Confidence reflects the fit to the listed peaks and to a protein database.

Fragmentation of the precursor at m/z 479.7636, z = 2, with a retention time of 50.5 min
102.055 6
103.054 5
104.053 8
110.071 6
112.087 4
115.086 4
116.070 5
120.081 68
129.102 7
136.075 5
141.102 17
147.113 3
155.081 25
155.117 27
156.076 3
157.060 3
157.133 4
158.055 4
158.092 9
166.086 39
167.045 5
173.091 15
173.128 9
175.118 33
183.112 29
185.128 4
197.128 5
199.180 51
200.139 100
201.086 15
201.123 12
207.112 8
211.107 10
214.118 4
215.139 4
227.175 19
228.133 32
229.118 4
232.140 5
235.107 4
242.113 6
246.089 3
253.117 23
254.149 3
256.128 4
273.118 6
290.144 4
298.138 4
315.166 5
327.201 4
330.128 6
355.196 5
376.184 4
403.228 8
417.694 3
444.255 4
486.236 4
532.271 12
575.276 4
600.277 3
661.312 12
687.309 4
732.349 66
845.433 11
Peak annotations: 175.118 [y1]; 290.144 [y2]; 403.228 [y3]; 532.271 [y4]; 661.312 [y5]; 732.349 [y6]; 845.433 [y7]; 227.175 [b2]; 158.092 [y1-NH3]; 273.118 [y2-NH3]; 199.180 [a2]; 330.128 [int. AEE]; 102.055 [immonium E]; 112.087 [immonium R-NH3]
Top candidate: LLAEELDR, very strong
Mods: none
Chemical formula: C41H71N11O15
Theoretical neutral mass: 957.5131 Da
Share of listed intensity explained: 30%
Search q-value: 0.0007
Taxon: Brugia malayi
Measured neutral mass: 957.513 Da
Order not fixed by the main ion series: none

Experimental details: This sample is of Brugia malayi origin. Conditions of this sample: material: microfilariae; time: microfilariae; treatment: PNGase F deglycosylation in 18O water; extract: total tryptic peptides (no enrichment). enzyme=trypsin. Fragmentation by HCD; spectra measured on Q Exactive.